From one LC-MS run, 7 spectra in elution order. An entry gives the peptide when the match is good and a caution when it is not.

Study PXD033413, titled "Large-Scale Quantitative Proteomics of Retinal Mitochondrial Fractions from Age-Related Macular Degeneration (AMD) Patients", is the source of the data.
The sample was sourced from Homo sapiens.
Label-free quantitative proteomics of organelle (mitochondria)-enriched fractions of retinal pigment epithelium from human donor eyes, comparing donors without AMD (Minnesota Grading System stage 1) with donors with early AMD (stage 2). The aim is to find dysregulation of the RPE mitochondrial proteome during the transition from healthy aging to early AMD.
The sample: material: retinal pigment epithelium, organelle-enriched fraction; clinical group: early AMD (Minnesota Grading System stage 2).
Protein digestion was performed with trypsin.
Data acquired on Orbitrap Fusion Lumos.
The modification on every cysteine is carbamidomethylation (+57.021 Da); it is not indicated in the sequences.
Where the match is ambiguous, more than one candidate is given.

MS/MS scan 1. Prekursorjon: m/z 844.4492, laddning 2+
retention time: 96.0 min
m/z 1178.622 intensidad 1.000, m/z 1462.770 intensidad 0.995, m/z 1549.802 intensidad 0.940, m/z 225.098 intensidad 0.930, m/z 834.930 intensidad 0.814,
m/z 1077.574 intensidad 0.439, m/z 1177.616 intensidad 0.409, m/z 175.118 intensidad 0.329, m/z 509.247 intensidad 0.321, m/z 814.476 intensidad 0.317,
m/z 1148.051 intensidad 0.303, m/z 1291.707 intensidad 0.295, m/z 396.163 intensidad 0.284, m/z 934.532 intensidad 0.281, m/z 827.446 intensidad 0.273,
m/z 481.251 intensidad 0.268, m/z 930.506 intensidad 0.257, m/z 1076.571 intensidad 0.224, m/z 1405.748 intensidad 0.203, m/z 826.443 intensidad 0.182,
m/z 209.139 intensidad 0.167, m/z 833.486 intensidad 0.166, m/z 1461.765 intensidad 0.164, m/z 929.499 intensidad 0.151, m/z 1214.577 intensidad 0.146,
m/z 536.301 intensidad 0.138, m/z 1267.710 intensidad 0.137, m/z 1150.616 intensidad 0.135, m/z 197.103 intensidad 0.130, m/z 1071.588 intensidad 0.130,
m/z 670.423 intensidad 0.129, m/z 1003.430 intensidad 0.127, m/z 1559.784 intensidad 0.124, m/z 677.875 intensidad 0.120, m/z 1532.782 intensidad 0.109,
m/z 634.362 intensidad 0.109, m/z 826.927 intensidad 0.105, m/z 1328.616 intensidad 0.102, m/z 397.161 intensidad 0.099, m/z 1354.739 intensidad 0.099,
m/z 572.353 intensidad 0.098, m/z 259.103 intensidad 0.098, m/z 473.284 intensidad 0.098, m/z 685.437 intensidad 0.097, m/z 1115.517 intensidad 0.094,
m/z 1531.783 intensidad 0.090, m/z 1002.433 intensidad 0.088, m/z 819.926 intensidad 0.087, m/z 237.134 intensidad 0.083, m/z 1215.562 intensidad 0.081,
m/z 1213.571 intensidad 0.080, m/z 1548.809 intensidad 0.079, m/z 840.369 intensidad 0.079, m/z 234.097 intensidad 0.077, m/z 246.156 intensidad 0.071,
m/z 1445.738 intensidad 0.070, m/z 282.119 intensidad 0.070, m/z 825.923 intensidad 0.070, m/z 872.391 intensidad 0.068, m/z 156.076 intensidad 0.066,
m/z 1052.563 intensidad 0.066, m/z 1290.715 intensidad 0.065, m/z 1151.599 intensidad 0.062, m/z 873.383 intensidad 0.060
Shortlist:
- WFSPVHTYPLLATR, probability 90%
Theoretical neutral mass: 1686.8882 Da
Cleavages seen: 8 of 13
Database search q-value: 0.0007
Species: Homo sapiens
Annotated peaks:
m/z 1178.622 intensidad 1.000 unassigned, m/z 1462.770 intensidad 0.995 unassigned, m/z 1549.802 intensidad 0.940 unassigned, m/z 225.098 intensidad 0.930 unassigned, m/z 834.930 intensidad 0.814 unassigned,
m/z 1077.574 intensidad 0.439 unassigned, m/z 1177.616 intensidad 0.409 unassigned, m/z 175.118 intensidad 0.329 y1, m/z 509.247 intensidad 0.321 unassigned, m/z 814.476 intensidad 0.317 unassigned,
m/z 1148.051 intensidad 0.303 unassigned, m/z 1291.707 intensidad 0.295 unassigned, m/z 396.163 intensidad 0.284 unassigned, m/z 934.532 intensidad 0.281 y8, m/z 827.446 intensidad 0.273 unassigned,
m/z 481.251 intensidad 0.268 unassigned, m/z 930.506 intensidad 0.257 unassigned, m/z 1076.571 intensidad 0.224 unassigned, m/z 1405.748 intensidad 0.203 unassigned, m/z 826.443 intensidad 0.182 unassigned,
m/z 209.139 intensidad 0.167 unassigned, m/z 833.486 intensidad 0.166 y7, m/z 1461.765 intensidad 0.164 unassigned, m/z 929.499 intensidad 0.151 unassigned, m/z 1214.577 intensidad 0.146 unassigned,
m/z 536.301 intensidad 0.138 y9++, m/z 1267.710 intensidad 0.137 y11, m/z 1150.616 intensidad 0.135 unassigned, m/z 197.103 intensidad 0.130 unassigned, m/z 1071.588 intensidad 0.130 y9,
m/z 670.423 intensidad 0.129 y6, m/z 1003.430 intensidad 0.127 unassigned, m/z 1559.784 intensidad 0.124 unassigned, m/z 677.875 intensidad 0.120 y12++, m/z 1532.782 intensidad 0.109 unassigned,
m/z 634.362 intensidad 0.109 y11++, m/z 826.927 intensidad 0.105 unassigned, m/z 1328.616 intensidad 0.102 unassigned, m/z 397.161 intensidad 0.099 unassigned, m/z 1354.739 intensidad 0.099 y12,
m/z 572.353 intensidad 0.098 unassigned, m/z 259.103 intensidad 0.098 unassigned, m/z 473.284 intensidad 0.098 unassigned, m/z 685.437 intensidad 0.097 unassigned, m/z 1115.517 intensidad 0.094 b9,
m/z 1531.783 intensidad 0.090 unassigned, m/z 1002.433 intensidad 0.088 unassigned, m/z 819.926 intensidad 0.087 unassigned, m/z 237.134 intensidad 0.083 unassigned, m/z 1215.562 intensidad 0.081 unassigned,
m/z 1213.571 intensidad 0.080 unassigned, m/z 1548.809 intensidad 0.079 unassigned, m/z 840.369 intensidad 0.079 unassigned, m/z 234.097 intensidad 0.077 unassigned, m/z 246.156 intensidad 0.071 unassigned,
m/z 1445.738 intensidad 0.070 unassigned, m/z 282.119 intensidad 0.070 unassigned, m/z 825.923 intensidad 0.070 unassigned, m/z 872.391 intensidad 0.068 unassigned, m/z 156.076 intensidad 0.066 unassigned,
m/z 1052.563 intensidad 0.066 unassigned, m/z 1290.715 intensidad 0.065 unassigned, m/z 1151.599 intensidad 0.062 unassigned, m/z 873.383 intensidad 0.060 unassigned

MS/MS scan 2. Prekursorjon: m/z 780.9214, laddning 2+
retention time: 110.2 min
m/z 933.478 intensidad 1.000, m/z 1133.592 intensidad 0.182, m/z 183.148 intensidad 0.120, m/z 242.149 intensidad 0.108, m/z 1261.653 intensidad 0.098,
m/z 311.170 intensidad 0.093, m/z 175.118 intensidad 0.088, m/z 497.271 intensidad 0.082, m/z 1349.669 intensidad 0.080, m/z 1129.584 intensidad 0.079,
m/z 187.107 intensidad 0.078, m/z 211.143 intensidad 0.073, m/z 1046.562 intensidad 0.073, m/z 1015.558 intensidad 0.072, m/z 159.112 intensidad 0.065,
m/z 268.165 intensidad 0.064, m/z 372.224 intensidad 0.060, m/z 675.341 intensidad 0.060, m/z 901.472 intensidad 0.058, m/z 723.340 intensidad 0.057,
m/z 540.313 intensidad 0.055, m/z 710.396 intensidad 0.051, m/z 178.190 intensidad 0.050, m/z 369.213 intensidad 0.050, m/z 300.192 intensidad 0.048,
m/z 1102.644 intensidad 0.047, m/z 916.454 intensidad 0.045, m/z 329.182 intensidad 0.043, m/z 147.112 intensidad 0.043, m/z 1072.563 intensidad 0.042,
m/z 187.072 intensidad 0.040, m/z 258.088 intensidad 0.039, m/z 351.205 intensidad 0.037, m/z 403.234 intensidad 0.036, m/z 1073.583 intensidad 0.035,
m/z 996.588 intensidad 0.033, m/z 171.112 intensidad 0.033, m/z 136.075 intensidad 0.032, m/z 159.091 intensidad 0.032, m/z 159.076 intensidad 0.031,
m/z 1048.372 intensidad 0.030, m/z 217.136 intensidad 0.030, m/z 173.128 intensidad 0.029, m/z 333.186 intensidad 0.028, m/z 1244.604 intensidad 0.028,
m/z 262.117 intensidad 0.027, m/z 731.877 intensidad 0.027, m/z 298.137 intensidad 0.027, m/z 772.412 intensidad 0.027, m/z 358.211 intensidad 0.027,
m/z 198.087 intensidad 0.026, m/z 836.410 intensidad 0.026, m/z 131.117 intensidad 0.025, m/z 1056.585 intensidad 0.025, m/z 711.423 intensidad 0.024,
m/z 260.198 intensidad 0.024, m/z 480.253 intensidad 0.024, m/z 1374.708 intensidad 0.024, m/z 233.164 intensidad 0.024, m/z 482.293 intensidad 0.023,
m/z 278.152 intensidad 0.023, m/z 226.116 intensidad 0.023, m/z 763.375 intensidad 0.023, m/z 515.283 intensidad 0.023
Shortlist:
- SVIQSIPIFNETGR, probability 99%
Theoretical neutral mass: 1559.8308 Da
Cleavages seen: 8 of 13
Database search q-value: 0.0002
Species: Homo sapiens
Annotated peaks:
m/z 933.478 intensidad 1.000 y8, m/z 1133.592 intensidad 0.182 y10, m/z 183.148 intensidad 0.120 internal IP-CO, m/z 242.149 intensidad 0.108 internal IQ, m/z 1261.653 intensidad 0.098 y11,
m/z 311.170 intensidad 0.093 internal IQS-H2O, m/z 175.118 intensidad 0.088 y1, m/z 497.271 intensidad 0.082 b5-H2O, m/z 1349.669 intensidad 0.080 unassigned, m/z 1129.584 intensidad 0.079 unassigned,
m/z 187.107 intensidad 0.078 b2, m/z 211.143 intensidad 0.073 internal IP, m/z 1046.562 intensidad 0.073 y9, m/z 1015.558 intensidad 0.072 unassigned, m/z 159.112 intensidad 0.065 a2,
m/z 268.165 intensidad 0.064 unassigned, m/z 372.224 intensidad 0.060 unassigned, m/z 675.341 intensidad 0.060 unassigned, m/z 901.472 intensidad 0.058 unassigned, m/z 723.340 intensidad 0.057 y6,
m/z 540.313 intensidad 0.055 unassigned, m/z 710.396 intensidad 0.051 unassigned, m/z 178.190 intensidad 0.050 unassigned, m/z 369.213 intensidad 0.050 unassigned, m/z 300.192 intensidad 0.048 b3,
m/z 1102.644 intensidad 0.047 unassigned, m/z 916.454 intensidad 0.045 y8-NH3, m/z 329.182 intensidad 0.043 internal IQS, m/z 147.112 intensidad 0.043 unassigned, m/z 1072.563 intensidad 0.042 unassigned,
m/z 187.072 intensidad 0.040 unassigned, m/z 258.088 intensidad 0.039 unassigned, m/z 351.205 intensidad 0.037 unassigned, m/z 403.234 intensidad 0.036 unassigned, m/z 1073.583 intensidad 0.035 unassigned,
m/z 996.588 intensidad 0.033 unassigned, m/z 171.112 intensidad 0.033 unassigned, m/z 136.075 intensidad 0.032 unassigned, m/z 159.091 intensidad 0.032 unassigned, m/z 159.076 intensidad 0.031 internal TG,
m/z 1048.372 intensidad 0.030 unassigned, m/z 217.136 intensidad 0.030 unassigned, m/z 173.128 intensidad 0.029 unassigned, m/z 333.186 intensidad 0.028 y3, m/z 1244.604 intensidad 0.028 unassigned,
m/z 262.117 intensidad 0.027 internal FN, m/z 731.877 intensidad 0.027 unassigned, m/z 298.137 intensidad 0.027 unassigned, m/z 772.412 intensidad 0.027 p-NH3++, m/z 358.211 intensidad 0.027 internal PIF,
m/z 198.087 intensidad 0.026 unassigned, m/z 836.410 intensidad 0.026 unassigned, m/z 131.117 intensidad 0.025 unassigned, m/z 1056.585 intensidad 0.025 unassigned, m/z 711.423 intensidad 0.024 unassigned,
m/z 260.198 intensidad 0.024 unassigned, m/z 480.253 intensidad 0.024 unassigned, m/z 1374.708 intensidad 0.024 unassigned, m/z 233.164 intensidad 0.024 unassigned, m/z 482.293 intensidad 0.023 unassigned,
m/z 278.152 intensidad 0.023 unassigned, m/z 226.116 intensidad 0.023 unassigned, m/z 763.375 intensidad 0.023 unassigned, m/z 515.283 intensidad 0.023 b5

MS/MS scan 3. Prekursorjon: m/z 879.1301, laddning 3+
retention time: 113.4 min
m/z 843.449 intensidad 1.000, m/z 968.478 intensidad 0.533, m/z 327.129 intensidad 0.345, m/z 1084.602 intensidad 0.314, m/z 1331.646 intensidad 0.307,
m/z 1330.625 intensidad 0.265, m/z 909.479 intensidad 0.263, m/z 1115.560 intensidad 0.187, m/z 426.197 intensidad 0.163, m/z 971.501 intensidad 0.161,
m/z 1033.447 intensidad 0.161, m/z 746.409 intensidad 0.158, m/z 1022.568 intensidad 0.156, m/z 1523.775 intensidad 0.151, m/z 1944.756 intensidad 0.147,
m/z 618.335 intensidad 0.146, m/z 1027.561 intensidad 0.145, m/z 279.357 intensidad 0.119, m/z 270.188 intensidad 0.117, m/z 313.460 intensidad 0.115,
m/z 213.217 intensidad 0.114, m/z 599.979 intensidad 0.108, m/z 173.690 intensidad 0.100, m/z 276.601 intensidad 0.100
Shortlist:
- LRPEQLGDICVGNVLQPGAGAIMAR, probability 90%
Theoretical neutral mass: 2634.3734 Da
Cleavages seen: 8 of 24
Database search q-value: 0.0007
Species: Homo sapiens
Annotated peaks:
m/z 843.449 intensidad 1.000 y9, m/z 968.478 intensidad 0.533 unassigned, m/z 327.129 intensidad 0.345 unassigned, m/z 1084.602 intensidad 0.314 y11, m/z 1331.646 intensidad 0.307 unassigned,
m/z 1330.625 intensidad 0.265 unassigned, m/z 909.479 intensidad 0.263 b8, m/z 1115.560 intensidad 0.187 unassigned, m/z 426.197 intensidad 0.163 unassigned, m/z 971.501 intensidad 0.161 y10,
m/z 1033.447 intensidad 0.161 unassigned, m/z 746.409 intensidad 0.158 y8, m/z 1022.568 intensidad 0.156 b9, m/z 1523.775 intensidad 0.151 unassigned, m/z 1944.756 intensidad 0.147 unassigned,
m/z 618.335 intensidad 0.146 y6, m/z 1027.561 intensidad 0.145 unassigned, m/z 279.357 intensidad 0.119 unassigned, m/z 270.188 intensidad 0.117 b2, m/z 313.460 intensidad 0.115 unassigned,
m/z 213.217 intensidad 0.114 unassigned, m/z 599.979 intensidad 0.108 unassigned, m/z 173.690 intensidad 0.100 unassigned, m/z 276.601 intensidad 0.100 unassigned

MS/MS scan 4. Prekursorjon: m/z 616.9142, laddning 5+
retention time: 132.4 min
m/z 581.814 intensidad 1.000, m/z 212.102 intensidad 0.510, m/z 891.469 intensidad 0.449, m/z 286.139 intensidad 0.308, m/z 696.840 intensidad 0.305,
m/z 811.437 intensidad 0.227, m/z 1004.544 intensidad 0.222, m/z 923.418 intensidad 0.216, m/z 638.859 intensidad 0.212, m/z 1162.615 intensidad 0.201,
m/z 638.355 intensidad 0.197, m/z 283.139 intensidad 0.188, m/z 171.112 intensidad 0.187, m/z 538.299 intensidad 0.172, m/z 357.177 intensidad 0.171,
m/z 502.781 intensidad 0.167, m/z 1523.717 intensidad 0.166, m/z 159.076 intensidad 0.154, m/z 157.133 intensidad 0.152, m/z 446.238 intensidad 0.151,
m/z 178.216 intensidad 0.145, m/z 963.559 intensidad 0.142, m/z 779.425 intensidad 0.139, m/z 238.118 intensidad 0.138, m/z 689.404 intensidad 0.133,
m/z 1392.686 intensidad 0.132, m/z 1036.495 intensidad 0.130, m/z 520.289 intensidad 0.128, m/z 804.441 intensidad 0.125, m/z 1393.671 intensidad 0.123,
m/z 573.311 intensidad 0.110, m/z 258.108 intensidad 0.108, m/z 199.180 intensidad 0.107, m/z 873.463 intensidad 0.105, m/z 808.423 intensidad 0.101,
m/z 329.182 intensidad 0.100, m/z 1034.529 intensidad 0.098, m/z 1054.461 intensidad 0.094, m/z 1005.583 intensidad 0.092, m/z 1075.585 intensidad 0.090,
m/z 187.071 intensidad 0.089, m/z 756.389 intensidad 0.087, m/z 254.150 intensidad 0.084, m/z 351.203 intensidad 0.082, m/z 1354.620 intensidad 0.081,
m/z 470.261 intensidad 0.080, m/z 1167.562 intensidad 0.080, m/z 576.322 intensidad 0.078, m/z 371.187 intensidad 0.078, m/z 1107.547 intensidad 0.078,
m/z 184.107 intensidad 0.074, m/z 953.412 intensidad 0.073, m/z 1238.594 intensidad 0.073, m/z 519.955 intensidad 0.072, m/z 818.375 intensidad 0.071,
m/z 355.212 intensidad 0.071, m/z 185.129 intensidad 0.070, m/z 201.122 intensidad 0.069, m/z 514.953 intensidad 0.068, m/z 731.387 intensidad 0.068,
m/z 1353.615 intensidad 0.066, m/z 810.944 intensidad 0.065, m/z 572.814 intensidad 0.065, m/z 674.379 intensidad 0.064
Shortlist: unknown

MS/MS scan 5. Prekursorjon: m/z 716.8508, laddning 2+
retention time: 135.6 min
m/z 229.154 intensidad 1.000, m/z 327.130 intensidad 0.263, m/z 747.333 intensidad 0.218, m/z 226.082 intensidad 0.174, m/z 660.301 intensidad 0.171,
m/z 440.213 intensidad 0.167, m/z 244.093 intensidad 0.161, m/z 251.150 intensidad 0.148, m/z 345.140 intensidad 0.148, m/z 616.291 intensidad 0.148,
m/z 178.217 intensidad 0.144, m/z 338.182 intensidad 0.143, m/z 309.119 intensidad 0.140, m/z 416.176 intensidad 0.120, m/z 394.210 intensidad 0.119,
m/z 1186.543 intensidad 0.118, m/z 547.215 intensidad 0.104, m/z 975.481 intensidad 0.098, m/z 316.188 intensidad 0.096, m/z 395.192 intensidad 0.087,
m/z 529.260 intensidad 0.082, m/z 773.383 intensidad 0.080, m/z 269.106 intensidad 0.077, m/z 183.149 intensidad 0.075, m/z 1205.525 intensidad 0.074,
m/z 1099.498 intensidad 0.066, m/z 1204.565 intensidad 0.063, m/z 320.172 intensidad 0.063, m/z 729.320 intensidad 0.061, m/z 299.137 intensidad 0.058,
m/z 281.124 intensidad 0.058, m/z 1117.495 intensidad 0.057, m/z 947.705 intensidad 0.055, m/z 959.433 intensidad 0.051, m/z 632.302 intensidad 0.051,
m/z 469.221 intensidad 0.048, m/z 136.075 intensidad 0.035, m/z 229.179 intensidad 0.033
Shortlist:
- ENTLMFMHLSPI, probability 90%
Theoretical neutral mass: 1431.6890 Da
Cleavages seen: 5 of 11
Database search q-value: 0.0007
Species: Homo sapiens
Annotated peaks:
m/z 229.154 intensidad 1.000 y2, m/z 327.130 intensidad 0.263 b3-H2O, m/z 747.333 intensidad 0.218 unassigned, m/z 226.082 intensidad 0.174 b2-H2O, m/z 660.301 intensidad 0.171 unassigned,
m/z 440.213 intensidad 0.167 b4-H2O, m/z 244.093 intensidad 0.161 b2, m/z 251.150 intensidad 0.148 internal HL, m/z 345.140 intensidad 0.148 b3, m/z 616.291 intensidad 0.148 unassigned,
m/z 178.217 intensidad 0.144 unassigned, m/z 338.182 intensidad 0.143 internal HLS, m/z 309.119 intensidad 0.140 unassigned, m/z 416.176 intensidad 0.120 internal FMH, m/z 394.210 intensidad 0.119 unassigned,
m/z 1186.543 intensidad 0.118 b10-H2O, m/z 547.215 intensidad 0.104 internal MFMH, m/z 975.481 intensidad 0.098 y8, m/z 316.188 intensidad 0.096 y3, m/z 395.192 intensidad 0.087 unassigned,
m/z 529.260 intensidad 0.082 internal FMHL, m/z 773.383 intensidad 0.080 unassigned, m/z 269.106 intensidad 0.077 internal MH, m/z 183.149 intensidad 0.075 unassigned, m/z 1205.525 intensidad 0.074 unassigned,
m/z 1099.498 intensidad 0.066 b9-H2O, m/z 1204.565 intensidad 0.063 b10, m/z 320.172 intensidad 0.063 internal HLS-H2O, m/z 729.320 intensidad 0.061 unassigned, m/z 299.137 intensidad 0.058 unassigned,
m/z 281.124 intensidad 0.058 unassigned, m/z 1117.495 intensidad 0.057 unassigned, m/z 947.705 intensidad 0.055 unassigned, m/z 959.433 intensidad 0.051 unassigned, m/z 632.302 intensidad 0.051 unassigned,
m/z 469.221 intensidad 0.048 internal MHLS, m/z 136.075 intensidad 0.035 unassigned, m/z 229.179 intensidad 0.033 unassigned

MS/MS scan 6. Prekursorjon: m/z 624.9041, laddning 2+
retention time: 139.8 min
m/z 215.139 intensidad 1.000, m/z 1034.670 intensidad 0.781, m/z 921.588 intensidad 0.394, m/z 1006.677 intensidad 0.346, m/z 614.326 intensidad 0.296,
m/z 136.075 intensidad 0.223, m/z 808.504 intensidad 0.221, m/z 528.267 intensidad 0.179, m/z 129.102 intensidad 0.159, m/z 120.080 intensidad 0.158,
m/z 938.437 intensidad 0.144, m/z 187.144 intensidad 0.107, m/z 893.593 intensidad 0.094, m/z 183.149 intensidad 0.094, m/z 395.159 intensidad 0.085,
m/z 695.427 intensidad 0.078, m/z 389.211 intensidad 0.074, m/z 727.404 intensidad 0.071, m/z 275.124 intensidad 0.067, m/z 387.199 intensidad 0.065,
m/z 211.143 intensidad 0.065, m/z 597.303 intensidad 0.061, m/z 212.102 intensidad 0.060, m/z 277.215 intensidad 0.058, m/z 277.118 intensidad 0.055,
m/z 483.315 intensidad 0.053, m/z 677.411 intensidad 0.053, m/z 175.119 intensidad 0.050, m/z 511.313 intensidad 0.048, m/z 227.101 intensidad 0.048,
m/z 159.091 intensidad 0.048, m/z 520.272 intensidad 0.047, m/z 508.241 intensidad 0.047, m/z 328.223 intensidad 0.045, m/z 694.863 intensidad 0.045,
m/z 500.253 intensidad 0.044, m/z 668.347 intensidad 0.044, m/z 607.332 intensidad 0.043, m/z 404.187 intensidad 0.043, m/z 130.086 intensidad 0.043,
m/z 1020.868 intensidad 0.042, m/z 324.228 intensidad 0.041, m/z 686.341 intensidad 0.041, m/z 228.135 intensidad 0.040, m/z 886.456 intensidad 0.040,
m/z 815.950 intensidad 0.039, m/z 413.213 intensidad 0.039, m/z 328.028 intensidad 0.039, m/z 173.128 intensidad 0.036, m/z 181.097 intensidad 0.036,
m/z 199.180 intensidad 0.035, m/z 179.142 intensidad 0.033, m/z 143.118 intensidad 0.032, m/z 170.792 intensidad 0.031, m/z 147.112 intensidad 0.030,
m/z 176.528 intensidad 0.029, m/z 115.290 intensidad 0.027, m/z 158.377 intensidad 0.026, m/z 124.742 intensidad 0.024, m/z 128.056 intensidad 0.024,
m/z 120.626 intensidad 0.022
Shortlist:
- RPILQSLLLPV, probability 70%
Annotated peaks:
m/z 215.139 intensidad 1.000 y2, m/z 1034.670 intensidad 0.781 b9, m/z 921.588 intensidad 0.394 b8, m/z 1006.677 intensidad 0.346 a9, m/z 614.326 intensidad 0.296 unassigned,
m/z 136.075 intensidad 0.223 unassigned, m/z 808.504 intensidad 0.221 b7, m/z 528.267 intensidad 0.179 unassigned, m/z 129.102 intensidad 0.159 unassigned, m/z 120.080 intensidad 0.158 unassigned,
m/z 938.437 intensidad 0.144 unassigned, m/z 187.144 intensidad 0.107 unassigned, m/z 893.593 intensidad 0.094 a8, m/z 183.149 intensidad 0.094 internal PI-CO, m/z 395.159 intensidad 0.085 unassigned,
m/z 695.427 intensidad 0.078 unassigned, m/z 389.211 intensidad 0.074 unassigned, m/z 727.404 intensidad 0.071 unassigned, m/z 275.124 intensidad 0.067 unassigned, m/z 387.199 intensidad 0.065 unassigned,
m/z 211.143 intensidad 0.065 internal PI, m/z 597.303 intensidad 0.061 unassigned, m/z 212.102 intensidad 0.060 unassigned, m/z 277.215 intensidad 0.058 unassigned, m/z 277.118 intensidad 0.055 unassigned,
m/z 483.315 intensidad 0.053 unassigned, m/z 677.411 intensidad 0.053 b6-H2O, m/z 175.119 intensidad 0.050 unassigned, m/z 511.313 intensidad 0.048 unassigned, m/z 227.101 intensidad 0.048 unassigned,
m/z 159.091 intensidad 0.048 unassigned, m/z 520.272 intensidad 0.047 unassigned, m/z 508.241 intensidad 0.047 unassigned, m/z 328.223 intensidad 0.045 y3, m/z 694.863 intensidad 0.045 unassigned,
m/z 500.253 intensidad 0.044 unassigned, m/z 668.347 intensidad 0.044 unassigned, m/z 607.332 intensidad 0.043 unassigned, m/z 404.187 intensidad 0.043 unassigned, m/z 130.086 intensidad 0.043 unassigned,
m/z 1020.868 intensidad 0.042 unassigned, m/z 324.228 intensidad 0.041 internal PIL, m/z 686.341 intensidad 0.041 unassigned, m/z 228.135 intensidad 0.040 unassigned, m/z 886.456 intensidad 0.040 unassigned,
m/z 815.950 intensidad 0.039 unassigned, m/z 413.213 intensidad 0.039 unassigned, m/z 328.028 intensidad 0.039 unassigned, m/z 173.128 intensidad 0.036 unassigned, m/z 181.097 intensidad 0.036 unassigned,
m/z 199.180 intensidad 0.035 unassigned, m/z 179.142 intensidad 0.033 unassigned, m/z 143.118 intensidad 0.032 unassigned, m/z 170.792 intensidad 0.031 unassigned, m/z 147.112 intensidad 0.030 unassigned,
m/z 176.528 intensidad 0.029 unassigned, m/z 115.290 intensidad 0.027 unassigned, m/z 158.377 intensidad 0.026 unassigned, m/z 124.742 intensidad 0.024 unassigned, m/z 128.056 intensidad 0.024 unassigned,
m/z 120.626 intensidad 0.022 unassigned

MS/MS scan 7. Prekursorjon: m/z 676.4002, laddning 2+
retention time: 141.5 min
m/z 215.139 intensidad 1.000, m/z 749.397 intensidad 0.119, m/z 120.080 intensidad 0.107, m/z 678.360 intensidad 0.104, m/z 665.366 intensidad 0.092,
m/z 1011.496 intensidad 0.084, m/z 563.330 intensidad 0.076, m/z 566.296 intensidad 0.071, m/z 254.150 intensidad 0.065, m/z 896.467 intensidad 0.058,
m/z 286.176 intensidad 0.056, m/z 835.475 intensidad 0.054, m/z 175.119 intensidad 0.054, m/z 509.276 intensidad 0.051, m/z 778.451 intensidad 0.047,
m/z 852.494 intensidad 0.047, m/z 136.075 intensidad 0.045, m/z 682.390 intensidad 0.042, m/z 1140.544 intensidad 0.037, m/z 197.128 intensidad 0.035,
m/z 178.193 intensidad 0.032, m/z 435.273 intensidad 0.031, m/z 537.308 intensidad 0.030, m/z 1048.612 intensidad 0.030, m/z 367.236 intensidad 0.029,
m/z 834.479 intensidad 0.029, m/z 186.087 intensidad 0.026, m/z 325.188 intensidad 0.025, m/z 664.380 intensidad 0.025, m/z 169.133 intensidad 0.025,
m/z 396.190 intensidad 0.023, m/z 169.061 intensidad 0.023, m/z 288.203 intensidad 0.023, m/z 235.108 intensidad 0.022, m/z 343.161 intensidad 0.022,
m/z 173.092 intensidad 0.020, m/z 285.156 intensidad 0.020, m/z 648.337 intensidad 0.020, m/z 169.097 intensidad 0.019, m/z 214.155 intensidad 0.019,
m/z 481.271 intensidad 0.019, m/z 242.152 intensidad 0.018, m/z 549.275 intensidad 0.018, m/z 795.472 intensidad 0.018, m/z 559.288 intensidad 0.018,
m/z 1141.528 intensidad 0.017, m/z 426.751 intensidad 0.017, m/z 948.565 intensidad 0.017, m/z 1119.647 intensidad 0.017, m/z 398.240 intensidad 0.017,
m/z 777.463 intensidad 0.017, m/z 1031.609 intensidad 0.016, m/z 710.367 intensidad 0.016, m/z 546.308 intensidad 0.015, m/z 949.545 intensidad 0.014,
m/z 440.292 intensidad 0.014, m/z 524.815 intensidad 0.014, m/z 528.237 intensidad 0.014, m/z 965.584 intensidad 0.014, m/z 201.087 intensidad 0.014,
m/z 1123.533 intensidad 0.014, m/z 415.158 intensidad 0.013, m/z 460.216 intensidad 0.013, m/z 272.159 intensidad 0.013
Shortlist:
- QLGNLGVLGITAPV, probability 99%
Theoretical neutral mass: 1350.7871 Da
Cleavages seen: 7 of 13
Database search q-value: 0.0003
Species: Homo sapiens
Annotated peaks:
m/z 215.139 intensidad 1.000 y2, m/z 749.397 intensidad 0.119 unassigned, m/z 120.080 intensidad 0.107 unassigned, m/z 678.360 intensidad 0.104 unassigned, m/z 665.366 intensidad 0.092 b7-NH3,
m/z 1011.496 intensidad 0.084 unassigned, m/z 563.330 intensidad 0.076 unassigned, m/z 566.296 intensidad 0.071 b6-NH3, m/z 254.150 intensidad 0.065 internal GIT-H2O, m/z 896.467 intensidad 0.058 unassigned,
m/z 286.176 intensidad 0.056 y3, m/z 835.475 intensidad 0.054 b9-NH3, m/z 175.119 intensidad 0.054 unassigned, m/z 509.276 intensidad 0.051 b5-NH3, m/z 778.451 intensidad 0.047 b8-NH3,
m/z 852.494 intensidad 0.047 b9, m/z 136.075 intensidad 0.045 unassigned, m/z 682.390 intensidad 0.042 b7, m/z 1140.544 intensidad 0.037 unassigned, m/z 197.128 intensidad 0.035 y2-H2O,
m/z 178.193 intensidad 0.032 unassigned, m/z 435.273 intensidad 0.031 unassigned, m/z 537.308 intensidad 0.030 unassigned, m/z 1048.612 intensidad 0.030 b11-H2O, m/z 367.236 intensidad 0.029 unassigned,
m/z 834.479 intensidad 0.029 b9-H2O, m/z 186.087 intensidad 0.026 unassigned, m/z 325.188 intensidad 0.025 unassigned, m/z 664.380 intensidad 0.025 b7-H2O, m/z 169.133 intensidad 0.025 unassigned,
m/z 396.190 intensidad 0.023 b4-NH3, m/z 169.061 intensidad 0.023 unassigned, m/z 288.203 intensidad 0.023 unassigned, m/z 235.108 intensidad 0.022 unassigned, m/z 343.161 intensidad 0.022 unassigned,
m/z 173.092 intensidad 0.020 internal TA, m/z 285.156 intensidad 0.020 internal LGN, m/z 648.337 intensidad 0.020 unassigned, m/z 169.097 intensidad 0.019 internal AP, m/z 214.155 intensidad 0.019 a2,
m/z 481.271 intensidad 0.019 unassigned, m/z 242.152 intensidad 0.018 b2, m/z 549.275 intensidad 0.018 unassigned, m/z 795.472 intensidad 0.018 b8, m/z 559.288 intensidad 0.018 unassigned,
m/z 1141.528 intensidad 0.017 unassigned, m/z 426.751 intensidad 0.017 unassigned, m/z 948.565 intensidad 0.017 unassigned, m/z 1119.647 intensidad 0.017 b12-H2O, m/z 398.240 intensidad 0.017 internal LGNL,
m/z 777.463 intensidad 0.017 b8-H2O, m/z 1031.609 intensidad 0.016 unassigned, m/z 710.367 intensidad 0.016 unassigned, m/z 546.308 intensidad 0.015 unassigned, m/z 949.545 intensidad 0.014 unassigned,
m/z 440.292 intensidad 0.014 unassigned, m/z 524.815 intensidad 0.014 unassigned, m/z 528.237 intensidad 0.014 unassigned, m/z 965.584 intensidad 0.014 b10, m/z 201.087 intensidad 0.014 unassigned,
m/z 1123.533 intensidad 0.014 unassigned, m/z 415.158 intensidad 0.013 unassigned, m/z 460.216 intensidad 0.013 unassigned, m/z 272.159 intensidad 0.013 internal GIT